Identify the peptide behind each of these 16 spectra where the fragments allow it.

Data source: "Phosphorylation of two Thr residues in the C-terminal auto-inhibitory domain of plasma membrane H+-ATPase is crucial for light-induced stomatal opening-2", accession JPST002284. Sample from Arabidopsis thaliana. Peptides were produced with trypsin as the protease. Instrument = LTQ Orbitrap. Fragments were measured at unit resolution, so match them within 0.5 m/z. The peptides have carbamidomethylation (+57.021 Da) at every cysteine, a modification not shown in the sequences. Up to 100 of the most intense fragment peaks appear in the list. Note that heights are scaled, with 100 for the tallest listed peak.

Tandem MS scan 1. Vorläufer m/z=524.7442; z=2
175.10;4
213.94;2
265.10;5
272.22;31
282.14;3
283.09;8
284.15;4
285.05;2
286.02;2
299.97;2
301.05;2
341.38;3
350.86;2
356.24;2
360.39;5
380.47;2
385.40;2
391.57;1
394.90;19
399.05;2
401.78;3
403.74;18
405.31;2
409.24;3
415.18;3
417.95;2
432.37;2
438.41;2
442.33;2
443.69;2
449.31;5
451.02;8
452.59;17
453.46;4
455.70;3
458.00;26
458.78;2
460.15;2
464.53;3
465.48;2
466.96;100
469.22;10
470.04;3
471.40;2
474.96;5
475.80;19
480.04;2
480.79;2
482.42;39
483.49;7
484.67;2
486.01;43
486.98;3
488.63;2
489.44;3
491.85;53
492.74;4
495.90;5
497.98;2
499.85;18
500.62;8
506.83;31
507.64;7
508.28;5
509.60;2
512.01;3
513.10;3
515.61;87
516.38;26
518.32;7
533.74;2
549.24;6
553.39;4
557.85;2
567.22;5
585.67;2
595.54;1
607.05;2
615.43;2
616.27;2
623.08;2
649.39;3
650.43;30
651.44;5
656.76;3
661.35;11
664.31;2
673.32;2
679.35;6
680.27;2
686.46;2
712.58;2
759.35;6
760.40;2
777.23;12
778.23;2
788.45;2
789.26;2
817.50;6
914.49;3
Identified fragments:
- y1, 175.10
- y2, 272.22
- y4, 482.42
- y5, 553.39
- y6, 650.43
- y7, 817.50
- y8^2, 452.59
- b4, 399.05
- b6, 567.22
- b8, 777.23
- y8-98^2, 403.74
- b4-98, 301.05
- b6-98, 469.22
- b6-18, 549.24
- b8-98, 679.35
- b8-18, 759.35
- precursor-98^2, 475.80
- precursor-18^2, 515.61
- b6-98 M+1, 470.04
- y4 M+1, 483.49
- y6 M+1, 651.44
- b8-98 M+1, 680.27
- b8-18 M+1, 760.40
- b8 M+1, 778.23
Rank 1: GSSS(+79.97)PAPLPR
Probability correct: 98%
Competing matches: none close
Modifications: phosphorylation on S4; Cleavages seen: 7 of 9; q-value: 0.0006; Observed mass: 1047.474 Da

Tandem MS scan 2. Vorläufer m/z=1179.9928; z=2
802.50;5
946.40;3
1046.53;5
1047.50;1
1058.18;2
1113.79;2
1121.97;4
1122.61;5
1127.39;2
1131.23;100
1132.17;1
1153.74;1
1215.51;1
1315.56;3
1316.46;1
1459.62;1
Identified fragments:
- y8, 946.40
- b7, 802.50
- b9, 1046.53
- y11-98, 1215.51
- y13-98, 1459.62
- b12-98, 1315.56
- precursor-98^2, 1131.23
- b9 M+1, 1047.50
- b12-98 M+1, 1316.46
Rank 1: SRSEINDEDEAS(+79.97)GEEELLEK
Probability correct: 90%
Competing matches: none close
Modifications: phosphorylation on S12; Cleavages seen: 3 of 19; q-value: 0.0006; Observed mass: 2357.971 Da

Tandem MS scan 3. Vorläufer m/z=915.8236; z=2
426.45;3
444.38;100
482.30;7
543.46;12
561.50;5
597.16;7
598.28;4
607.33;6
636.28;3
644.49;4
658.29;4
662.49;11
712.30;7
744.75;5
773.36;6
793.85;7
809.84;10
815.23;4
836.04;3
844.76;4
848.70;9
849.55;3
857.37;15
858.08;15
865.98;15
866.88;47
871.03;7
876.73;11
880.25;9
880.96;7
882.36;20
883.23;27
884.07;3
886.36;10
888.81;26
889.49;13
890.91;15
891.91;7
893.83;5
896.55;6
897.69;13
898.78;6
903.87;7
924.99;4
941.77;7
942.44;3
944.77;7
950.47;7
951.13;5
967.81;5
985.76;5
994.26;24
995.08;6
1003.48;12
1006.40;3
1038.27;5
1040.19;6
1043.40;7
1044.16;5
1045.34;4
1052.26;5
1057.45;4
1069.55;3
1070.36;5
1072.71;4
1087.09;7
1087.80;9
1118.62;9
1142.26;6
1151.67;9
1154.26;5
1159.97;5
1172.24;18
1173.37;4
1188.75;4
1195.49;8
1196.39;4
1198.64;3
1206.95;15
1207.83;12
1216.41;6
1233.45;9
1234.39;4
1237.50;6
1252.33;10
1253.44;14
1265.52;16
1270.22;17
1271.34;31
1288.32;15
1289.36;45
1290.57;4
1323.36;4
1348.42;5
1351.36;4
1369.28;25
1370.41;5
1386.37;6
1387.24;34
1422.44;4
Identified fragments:
- y4, 444.38
- y5, 543.46
- y7, 773.36
- y9, 1003.48
- y10, 1118.62
- y11, 1233.45
- b10, 1173.37
- b11, 1288.32
- b12, 1387.24
- b9-18, 1040.19
- b12-98, 1289.36
- precursor-98^2, 866.88
- y11 M+1, 1234.39
Rank 1: EDGT(+79.97)DDDDDDDVPISK
Probability correct: 99%
Competing matches: none close
Modifications: phosphorylation on T4; Cleavages seen: 7 of 15; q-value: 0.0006; Observed mass: 1829.633 Da

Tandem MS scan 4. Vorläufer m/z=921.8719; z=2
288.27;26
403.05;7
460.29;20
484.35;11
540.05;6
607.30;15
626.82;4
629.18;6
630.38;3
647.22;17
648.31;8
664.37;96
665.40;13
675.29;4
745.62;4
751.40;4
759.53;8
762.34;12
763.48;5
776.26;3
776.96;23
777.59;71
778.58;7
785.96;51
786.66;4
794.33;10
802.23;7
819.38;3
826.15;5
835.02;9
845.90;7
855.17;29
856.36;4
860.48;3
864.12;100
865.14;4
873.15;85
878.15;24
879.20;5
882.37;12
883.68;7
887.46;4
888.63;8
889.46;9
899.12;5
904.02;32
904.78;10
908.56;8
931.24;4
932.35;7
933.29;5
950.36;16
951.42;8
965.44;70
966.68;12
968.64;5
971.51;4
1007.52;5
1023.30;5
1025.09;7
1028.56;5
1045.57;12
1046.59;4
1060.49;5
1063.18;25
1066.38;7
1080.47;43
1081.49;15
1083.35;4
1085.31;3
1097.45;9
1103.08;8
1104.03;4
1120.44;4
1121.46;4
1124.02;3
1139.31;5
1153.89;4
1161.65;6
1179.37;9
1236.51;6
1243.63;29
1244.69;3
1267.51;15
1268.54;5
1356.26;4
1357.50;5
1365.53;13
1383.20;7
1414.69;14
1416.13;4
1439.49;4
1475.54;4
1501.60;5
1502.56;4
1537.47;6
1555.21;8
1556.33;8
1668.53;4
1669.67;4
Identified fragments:
- y2, 288.27
- y4, 460.29
- y5, 607.30
- y6, 664.37
- y7, 777.59
- y8, 908.56
- y9, 965.44
- y10, 1080.47
- y11, 1243.63
- y13, 1414.69
- y14, 1501.60
- y14^2, 751.40
- y15^2, 835.02
- b10, 1066.38
- b11, 1179.37
- b12, 1236.51
- y7-18, 759.53
- y15-98^2, 785.96
- b13-18, 1365.53
- b15-18, 1537.47
- b8 or y16^2, 878.15
- precursor-98^2, 873.15
- y6 M+1, 665.40
- y7 M+1, 778.58
- y11 M+1, 1244.69
- y14 M+1, 1502.56
Rank 1: SSS(+79.97)SGNYDGMLGFGDLR
Probability correct: 60%
Competing matches: S(+79.97)SSSGNYDGMLGFGDLR [15%]; SS(+79.97)SSGNYDGMLGFGDLR [15%]; SSSS(+79.97)GNYDGMLGFGDLR [5%]
Observed mass: 1841.729 Da

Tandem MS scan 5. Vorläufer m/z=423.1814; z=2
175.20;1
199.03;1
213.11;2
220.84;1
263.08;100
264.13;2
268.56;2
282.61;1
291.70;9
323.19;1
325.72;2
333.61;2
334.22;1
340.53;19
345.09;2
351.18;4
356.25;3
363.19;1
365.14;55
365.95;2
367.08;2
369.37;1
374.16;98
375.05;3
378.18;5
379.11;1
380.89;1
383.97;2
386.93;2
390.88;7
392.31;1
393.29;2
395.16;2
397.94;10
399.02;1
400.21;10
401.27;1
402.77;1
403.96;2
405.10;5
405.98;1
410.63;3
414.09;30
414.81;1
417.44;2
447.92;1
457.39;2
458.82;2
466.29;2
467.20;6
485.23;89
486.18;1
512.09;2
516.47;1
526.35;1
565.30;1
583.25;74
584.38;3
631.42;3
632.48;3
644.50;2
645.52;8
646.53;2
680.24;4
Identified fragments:
- y2, 263.08
- b5, 583.25
- b6, 680.24
- b6^2, 340.53
- b5-98, 485.23
- b6-98^2, 291.70
- precursor-98^2, 374.16
- precursor-18^2, 414.09
- b5-98 M+1, 486.18
- b5 M+1, 584.38
Rank 1: RTSS(+79.97)APF
Probability correct: 45%
Competing matches: RTS(+79.97)SAPF [25%]; RT(+79.97)SSAPF [10%]
Observed mass: 844.348 Da

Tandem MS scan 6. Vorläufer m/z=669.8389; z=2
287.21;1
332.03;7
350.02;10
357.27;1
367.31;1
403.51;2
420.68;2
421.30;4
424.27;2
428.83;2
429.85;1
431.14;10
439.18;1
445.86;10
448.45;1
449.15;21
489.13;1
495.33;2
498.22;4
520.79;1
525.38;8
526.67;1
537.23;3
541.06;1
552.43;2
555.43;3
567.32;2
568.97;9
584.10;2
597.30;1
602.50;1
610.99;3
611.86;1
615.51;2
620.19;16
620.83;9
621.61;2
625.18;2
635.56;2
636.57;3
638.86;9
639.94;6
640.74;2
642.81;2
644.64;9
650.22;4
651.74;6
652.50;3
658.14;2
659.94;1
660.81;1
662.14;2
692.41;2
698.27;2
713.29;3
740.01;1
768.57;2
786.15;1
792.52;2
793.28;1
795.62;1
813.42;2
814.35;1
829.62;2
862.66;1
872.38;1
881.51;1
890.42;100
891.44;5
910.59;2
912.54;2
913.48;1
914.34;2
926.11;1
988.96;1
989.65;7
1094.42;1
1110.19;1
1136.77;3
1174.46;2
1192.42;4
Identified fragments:
- y5, 525.38
- y8, 890.42
- y8^2, 445.86
- y9, 989.65
- y10^2, 568.97
- b3, 350.02
- b4, 449.15
- b6, 713.29
- b11, 1192.42
- y8-98, 792.52
- b3-18, 332.03
- b4-18, 431.14
- b8-98, 813.42
- a4, 421.30
- precursor-98^2, 620.83
Rank 1: TTFVPS(+79.97)TPPALK
Probability correct: 60%
Competing matches: TTFVPST(+79.97)PPALK [40%]
Observed mass: 1337.663 Da

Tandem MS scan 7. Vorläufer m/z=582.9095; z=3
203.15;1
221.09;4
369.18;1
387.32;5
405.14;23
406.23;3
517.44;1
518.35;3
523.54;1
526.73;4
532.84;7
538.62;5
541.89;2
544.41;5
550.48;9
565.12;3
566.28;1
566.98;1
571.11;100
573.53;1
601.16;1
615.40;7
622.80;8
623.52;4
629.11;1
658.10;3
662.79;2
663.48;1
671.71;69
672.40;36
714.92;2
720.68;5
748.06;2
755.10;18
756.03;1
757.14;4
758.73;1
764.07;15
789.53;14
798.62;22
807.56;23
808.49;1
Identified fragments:
- y2, 221.09
- y4, 405.14
- y5, 518.35
- b10^2, 615.40
- b13^2, 764.07
- b14^2, 807.56
- b11-98^2, 622.80
- b11-18^2, 662.79
- b13-98^2, 714.92
- b13-18^2, 755.10
- b14-18^2, 798.62
- b11^2 or b12-98^2, 671.71
- precursor-98^3, 550.48
- y4 M+1, 406.23
Rank 1: S(+79.97)FGTRS(+79.97)GTKFLPSSD
Probability correct: 60%
Competing matches: S(+79.97)FGT(+79.97)RSGTKFLPSSD [15%]; S(+79.97)FGTRSGT(+79.97)KFLPSSD [10%]; SFGT(+79.97)RS(+79.97)GTKFLPSSD [10%]
Observed mass: 1745.707 Da

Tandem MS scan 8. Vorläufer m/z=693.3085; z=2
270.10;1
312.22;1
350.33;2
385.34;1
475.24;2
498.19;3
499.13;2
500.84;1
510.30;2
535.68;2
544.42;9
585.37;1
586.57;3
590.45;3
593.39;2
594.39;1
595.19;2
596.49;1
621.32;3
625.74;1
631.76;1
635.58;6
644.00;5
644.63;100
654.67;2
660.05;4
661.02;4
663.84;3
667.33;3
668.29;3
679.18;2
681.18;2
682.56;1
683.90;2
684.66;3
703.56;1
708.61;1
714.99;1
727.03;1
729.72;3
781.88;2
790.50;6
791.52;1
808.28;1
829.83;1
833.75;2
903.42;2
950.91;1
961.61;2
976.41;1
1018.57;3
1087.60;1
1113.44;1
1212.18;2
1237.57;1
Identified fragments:
- y3, 475.24
- y4, 590.45
- y6, 790.50
- y8, 1018.57
- y9-98, 1087.60
- y9-98^2, 544.42
- b4-98, 385.34
- b5-98, 498.19
- b6-98, 585.37
- precursor-98^2, 644.63
- y6 M+1, 791.52
Rank 1: SLS(+79.97)DISLDYHR
Probability correct: 98%
Competing matches: none close
Modifications: phosphorylation on S3; Cleavages seen: 4 of 10; Observed mass: 1384.602 Da

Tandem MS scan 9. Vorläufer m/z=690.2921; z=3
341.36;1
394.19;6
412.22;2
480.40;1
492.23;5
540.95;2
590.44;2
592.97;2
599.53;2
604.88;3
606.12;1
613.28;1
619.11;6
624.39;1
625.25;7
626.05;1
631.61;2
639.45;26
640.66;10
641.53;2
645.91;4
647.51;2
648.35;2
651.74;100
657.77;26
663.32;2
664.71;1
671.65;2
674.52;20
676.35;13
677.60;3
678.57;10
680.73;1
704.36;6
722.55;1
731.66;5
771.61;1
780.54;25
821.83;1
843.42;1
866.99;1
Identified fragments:
- y6, 676.35
- y12^2, 674.52
- y14^2, 780.54
- y12-98^2, 625.25
- b4-98, 412.22
- b4-18, 492.23
- b6-18, 704.36
- b7-98^2, 394.19
- b11-18^2, 604.88
- b12-98^2, 648.35
- precursor-98^3, 657.77
Rank 1: ERGS(+79.97)PDYGRGAS(+79.97)PVAAYR
Probability correct: 85%
Competing matches: none close
Modifications: phosphorylation on S4 and phosphorylation on S12; Cleavages seen: 3 of 17; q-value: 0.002; Observed mass: 2067.854 Da

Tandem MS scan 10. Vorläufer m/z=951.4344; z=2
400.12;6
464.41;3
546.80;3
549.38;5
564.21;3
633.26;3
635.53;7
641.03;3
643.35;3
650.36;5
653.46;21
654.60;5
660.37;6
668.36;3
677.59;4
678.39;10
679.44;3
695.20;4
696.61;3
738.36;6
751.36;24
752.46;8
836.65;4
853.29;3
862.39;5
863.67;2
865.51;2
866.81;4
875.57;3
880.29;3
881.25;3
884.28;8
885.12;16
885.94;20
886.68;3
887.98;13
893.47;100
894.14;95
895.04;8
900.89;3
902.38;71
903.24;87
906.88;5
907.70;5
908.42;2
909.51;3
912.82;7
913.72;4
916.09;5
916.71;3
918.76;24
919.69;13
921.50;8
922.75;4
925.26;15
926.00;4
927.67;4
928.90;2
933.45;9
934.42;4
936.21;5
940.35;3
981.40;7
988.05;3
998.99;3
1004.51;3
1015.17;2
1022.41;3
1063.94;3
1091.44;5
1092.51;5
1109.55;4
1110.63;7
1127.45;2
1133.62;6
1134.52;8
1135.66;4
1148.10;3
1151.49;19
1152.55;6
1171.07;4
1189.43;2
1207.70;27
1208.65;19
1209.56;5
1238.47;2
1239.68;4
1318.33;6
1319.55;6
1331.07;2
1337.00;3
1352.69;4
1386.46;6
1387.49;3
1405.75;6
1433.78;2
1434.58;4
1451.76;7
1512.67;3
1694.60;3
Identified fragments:
- y3, 400.12
- y6, 751.36
- y7, 880.29
- y8, 981.40
- y9, 1110.63
- y10, 1207.70
- b8, 921.50
- b9, 1022.41
- b10, 1151.49
- y6-98, 653.46
- y7-18, 862.39
- y10-98, 1109.55
- y10-18, 1189.43
- y11-98, 1238.47
- y12-98, 1352.69
- y13-98, 1451.76
- b6-17, 678.39
- b9-18, 1004.51
- b10-18, 1133.62
- b10-17, 1134.52
- a8, 893.47
- precursor-98^2, 902.38
- y6-98 M+1, 654.60
- b6-17 M+1, 679.44
- y6 M+1, 752.46
- b10-17 M+1, 1135.66
- b10 M+1, 1152.55
- y10 M+1, 1208.65
Rank 1: (-17.03)-QKLVNEPETEPSS(+79.97)PQR
Probability correct: 75%
Competing matches: (-17.03)-QKLVNEPETEPS(+79.97)SPQR [25%]
Observed mass: 1900.854 Da

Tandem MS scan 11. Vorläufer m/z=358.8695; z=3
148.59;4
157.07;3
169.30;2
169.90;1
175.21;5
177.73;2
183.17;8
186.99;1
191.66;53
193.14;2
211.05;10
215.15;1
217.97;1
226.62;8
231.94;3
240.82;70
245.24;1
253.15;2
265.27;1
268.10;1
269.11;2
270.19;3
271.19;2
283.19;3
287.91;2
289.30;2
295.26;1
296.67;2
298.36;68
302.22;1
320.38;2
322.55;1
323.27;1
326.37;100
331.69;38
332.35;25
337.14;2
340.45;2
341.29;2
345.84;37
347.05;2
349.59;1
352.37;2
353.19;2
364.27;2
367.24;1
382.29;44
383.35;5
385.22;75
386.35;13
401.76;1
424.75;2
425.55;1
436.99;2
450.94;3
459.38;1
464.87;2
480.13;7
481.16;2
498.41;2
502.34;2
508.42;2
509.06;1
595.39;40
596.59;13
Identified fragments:
- y1, 175.21
- y3, 385.22
- y5, 595.39
- y5^2, 298.36
- b3, 480.13
- b5^2, 345.84
- y2-18, 270.19
- b3-98^2, 191.66
- precursor-98^3, 326.37
- y3 M+1, 386.35
- b3 M+1, 481.16
Rank 1: RRS(+79.97)PLPLR
Probability correct: 99%
Competing matches: none close
Modifications: phosphorylation on S3; Cleavages seen: 3 of 7; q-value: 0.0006; Observed mass: 1073.587 Da

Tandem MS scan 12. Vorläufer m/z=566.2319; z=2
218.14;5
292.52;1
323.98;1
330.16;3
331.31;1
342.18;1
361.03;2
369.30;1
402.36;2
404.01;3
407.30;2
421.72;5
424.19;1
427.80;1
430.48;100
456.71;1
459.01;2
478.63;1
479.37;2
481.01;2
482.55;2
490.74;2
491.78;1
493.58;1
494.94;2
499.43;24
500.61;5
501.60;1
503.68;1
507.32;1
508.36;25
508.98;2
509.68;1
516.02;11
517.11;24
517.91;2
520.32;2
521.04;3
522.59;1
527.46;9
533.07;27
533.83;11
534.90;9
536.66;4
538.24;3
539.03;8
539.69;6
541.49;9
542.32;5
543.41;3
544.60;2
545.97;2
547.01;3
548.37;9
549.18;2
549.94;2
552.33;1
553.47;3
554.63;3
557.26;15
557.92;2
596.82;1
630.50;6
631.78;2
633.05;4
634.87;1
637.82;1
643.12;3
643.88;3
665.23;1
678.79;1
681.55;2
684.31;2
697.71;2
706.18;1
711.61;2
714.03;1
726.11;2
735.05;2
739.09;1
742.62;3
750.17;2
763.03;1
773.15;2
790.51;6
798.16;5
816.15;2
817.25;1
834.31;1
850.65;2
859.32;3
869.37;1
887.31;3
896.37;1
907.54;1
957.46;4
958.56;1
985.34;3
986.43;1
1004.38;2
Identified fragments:
- y2, 218.14
- y4, 402.36
- y5, 499.43
- y6, 630.50
- y7, 790.51
- b9, 985.34
- y8-98^2, 430.48
- b4-98, 404.01
- b9-98, 887.31
- precursor-18^2, 557.26
- y5 M+1, 500.61
- b9 M+1, 986.43
Rank 1: SSS(+79.97)CMPALAK
Probability correct: 90%
Competing matches: none close
Modifications: phosphorylation on S3; Cleavages seen: 6 of 9; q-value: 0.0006; Observed mass: 1130.449 Da

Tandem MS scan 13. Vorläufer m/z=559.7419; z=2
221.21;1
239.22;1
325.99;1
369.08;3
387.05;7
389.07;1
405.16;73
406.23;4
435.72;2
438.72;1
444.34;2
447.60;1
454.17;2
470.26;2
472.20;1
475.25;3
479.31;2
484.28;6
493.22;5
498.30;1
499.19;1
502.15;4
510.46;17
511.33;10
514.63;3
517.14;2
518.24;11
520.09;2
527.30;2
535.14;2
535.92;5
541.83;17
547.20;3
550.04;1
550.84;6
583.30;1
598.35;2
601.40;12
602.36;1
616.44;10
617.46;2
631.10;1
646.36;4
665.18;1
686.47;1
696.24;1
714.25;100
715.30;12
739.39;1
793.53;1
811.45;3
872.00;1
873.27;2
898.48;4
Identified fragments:
- y4, 405.16
- y5, 518.24
- b4, 454.17
- b5, 601.40
- b6, 714.25
- b7, 811.45
- b8, 898.48
- y4-18, 387.05
- b6-98, 616.44
- b9-98^2, 444.34
- precursor-18^2, 550.84
- y4 M+1, 406.23
- b5 M+1, 602.36
- b6-98 M+1, 617.46
- b6 M+1, 715.30
Rank 1: S(+79.97)GTKFLPSSD
Probability correct: 80%
Competing matches: SGT(+79.97)KFLPSSD [20%]
Observed mass: 1117.469 Da

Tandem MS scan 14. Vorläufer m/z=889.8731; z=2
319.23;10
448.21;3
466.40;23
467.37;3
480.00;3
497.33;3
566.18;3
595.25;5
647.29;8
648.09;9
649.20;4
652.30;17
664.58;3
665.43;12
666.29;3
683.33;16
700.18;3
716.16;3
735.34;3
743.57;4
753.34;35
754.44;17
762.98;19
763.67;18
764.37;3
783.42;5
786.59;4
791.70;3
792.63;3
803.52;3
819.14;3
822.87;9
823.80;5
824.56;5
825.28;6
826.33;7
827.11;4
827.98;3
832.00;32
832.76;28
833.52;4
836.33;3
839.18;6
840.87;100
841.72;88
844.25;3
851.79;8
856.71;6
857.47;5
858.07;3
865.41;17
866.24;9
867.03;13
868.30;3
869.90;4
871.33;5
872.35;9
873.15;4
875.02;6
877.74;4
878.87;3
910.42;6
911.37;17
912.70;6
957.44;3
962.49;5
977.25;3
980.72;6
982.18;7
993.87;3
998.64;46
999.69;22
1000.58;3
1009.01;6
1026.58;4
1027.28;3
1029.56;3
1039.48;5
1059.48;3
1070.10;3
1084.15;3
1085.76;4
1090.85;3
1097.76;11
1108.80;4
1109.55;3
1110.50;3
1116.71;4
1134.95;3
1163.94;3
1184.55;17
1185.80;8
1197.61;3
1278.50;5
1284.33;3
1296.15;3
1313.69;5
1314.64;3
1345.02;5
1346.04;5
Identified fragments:
- y3, 319.23
- y4, 466.40
- y5, 652.30
- y6, 753.34
- y7, 824.56
- y8, 911.37
- y9, 998.64
- y10, 1097.76
- y11, 1184.55
- y14^2, 762.98
- b5, 595.25
- b8, 868.30
- b5-98, 497.33
- b6-17, 665.43
- b7-98, 683.33
- b7-17, 764.37
- b11-98, 1029.56
- b11-18, 1109.55
- precursor-98^2, 840.87
- y4 M+1, 467.37
- b6-17 M+1, 666.29
- y6 M+1, 754.44
- y9 M+1, 999.69
Rank 1: SS(+79.97)PNESVSSATWFSGR
Probability correct: 55%
Competing matches: S(+79.97)SPNESVSSATWFSGR [40%]
Observed mass: 1777.732 Da

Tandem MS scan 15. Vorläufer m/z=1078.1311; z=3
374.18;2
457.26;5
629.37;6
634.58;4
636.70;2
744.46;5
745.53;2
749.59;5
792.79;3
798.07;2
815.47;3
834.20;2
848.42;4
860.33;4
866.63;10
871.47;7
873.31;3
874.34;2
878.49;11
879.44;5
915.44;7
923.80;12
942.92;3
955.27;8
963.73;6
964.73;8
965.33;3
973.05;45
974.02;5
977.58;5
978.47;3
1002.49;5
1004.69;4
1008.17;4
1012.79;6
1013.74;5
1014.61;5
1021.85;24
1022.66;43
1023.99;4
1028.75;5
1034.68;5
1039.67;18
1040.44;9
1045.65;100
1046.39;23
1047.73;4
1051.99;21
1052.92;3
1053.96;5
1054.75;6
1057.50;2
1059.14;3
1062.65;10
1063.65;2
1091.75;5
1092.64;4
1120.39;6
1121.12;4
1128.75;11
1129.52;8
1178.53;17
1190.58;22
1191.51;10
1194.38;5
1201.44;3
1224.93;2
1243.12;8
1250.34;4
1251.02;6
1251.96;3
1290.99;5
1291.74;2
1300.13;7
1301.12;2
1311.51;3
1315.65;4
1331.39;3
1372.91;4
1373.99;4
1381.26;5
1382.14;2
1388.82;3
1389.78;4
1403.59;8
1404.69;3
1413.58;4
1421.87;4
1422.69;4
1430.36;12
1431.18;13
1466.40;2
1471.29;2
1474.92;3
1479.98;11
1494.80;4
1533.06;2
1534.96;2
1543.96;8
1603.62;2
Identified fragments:
- y3, 374.18
- y7, 878.49
- y8, 977.58
- y10, 1190.58
- y12, 1403.59
- b4, 457.26
- b6, 629.37
- b8, 873.31
- b9, 1002.49
- b12, 1413.58
- b16^2, 915.44
- b18^2, 1021.85
- b23^2, 1300.13
- b25^2, 1430.36
- b26^2, 1479.98
- b27^2, 1543.96
- b16-98^2, 866.63
- b17-98^2, 923.80
- b19-98^2, 1022.66
- b19-18^2, 1062.65
- b23-98^2, 1251.02
- b25-98^2, 1381.26
- b27-98^2, 1494.80
- b20^2 or b21-98^2, 1128.75
- precursor-98^3, 1045.65
- y7 M+1, 879.44
- y8 M+1, 978.47
- y10 M+1, 1191.51
- y12 M+1, 1404.69
Rank 1: RKGDGDDEES(+79.97)EDESAENVVNVEDFLVQK
Probability correct: 55%
Competing matches: RKGDGDDEESEDES(+79.97)AENVVNVEDFLVQK [40%]
Observed mass: 3231.371 Da

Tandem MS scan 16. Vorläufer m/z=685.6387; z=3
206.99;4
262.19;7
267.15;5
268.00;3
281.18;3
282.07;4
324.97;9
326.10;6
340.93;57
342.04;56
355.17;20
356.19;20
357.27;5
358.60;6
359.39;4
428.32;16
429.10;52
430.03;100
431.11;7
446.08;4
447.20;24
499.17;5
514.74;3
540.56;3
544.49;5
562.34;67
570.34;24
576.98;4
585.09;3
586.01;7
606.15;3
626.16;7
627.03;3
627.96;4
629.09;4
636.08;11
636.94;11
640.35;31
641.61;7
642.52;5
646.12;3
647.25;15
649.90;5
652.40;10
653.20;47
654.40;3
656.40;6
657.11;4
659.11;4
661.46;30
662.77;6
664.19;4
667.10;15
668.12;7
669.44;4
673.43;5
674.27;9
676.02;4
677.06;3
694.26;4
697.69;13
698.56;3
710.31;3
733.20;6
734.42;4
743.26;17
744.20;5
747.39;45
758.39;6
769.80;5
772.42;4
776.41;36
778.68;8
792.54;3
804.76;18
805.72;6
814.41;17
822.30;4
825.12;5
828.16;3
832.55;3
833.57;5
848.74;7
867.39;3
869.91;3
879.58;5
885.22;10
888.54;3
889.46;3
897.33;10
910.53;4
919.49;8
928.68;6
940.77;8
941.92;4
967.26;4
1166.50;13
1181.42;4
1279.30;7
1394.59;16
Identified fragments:
- y2, 262.19
- y4, 447.20
- y5, 562.34
- y6, 661.46
- y7, 776.41
- y13^2, 743.26
- y15^2, 814.41
- b4, 428.32
- b6, 570.34
- b8, 772.42
- b11, 1166.50
- b12^2, 640.35
- b13, 1394.59
- b14^2, 747.39
- b15^2, 804.76
- b17^2, 897.33
- y7-18, 758.39
- y17-98^2, 879.58
- y17-18^2, 919.49
- precursor-98^3, 653.20
Rank 1: AQEVAADSLS(+79.97)NLDVDGQSR
Probability correct: 95%
Competing matches: none close
Modifications: phosphorylation on S10; Cleavages seen: 9 of 18; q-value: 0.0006; Observed mass: 2053.894 Da